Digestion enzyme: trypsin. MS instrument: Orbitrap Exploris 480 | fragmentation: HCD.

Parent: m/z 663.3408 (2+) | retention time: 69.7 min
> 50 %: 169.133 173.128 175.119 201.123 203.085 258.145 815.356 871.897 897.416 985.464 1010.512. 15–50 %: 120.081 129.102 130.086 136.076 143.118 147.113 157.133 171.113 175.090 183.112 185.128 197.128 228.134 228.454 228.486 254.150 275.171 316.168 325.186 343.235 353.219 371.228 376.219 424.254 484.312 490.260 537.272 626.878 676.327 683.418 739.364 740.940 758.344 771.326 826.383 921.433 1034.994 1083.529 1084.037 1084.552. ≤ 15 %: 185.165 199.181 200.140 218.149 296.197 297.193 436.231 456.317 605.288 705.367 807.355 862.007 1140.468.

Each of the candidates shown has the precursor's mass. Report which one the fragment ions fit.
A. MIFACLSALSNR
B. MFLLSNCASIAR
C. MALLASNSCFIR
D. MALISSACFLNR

It is C, MALLASNSCFIR. The number of matched b and y ions is 1 for A, 1 for B, 7 for C and 5 for D.

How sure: 99%
Labelled peaks: {"y8": 897.416, "y1": 175.119, "b2": 203.085, "y9": 1010.512, "y7": 826.383, "b3": 316.168, "a2": 175.090, "imm(F)": 120.081, "y6": 739.364}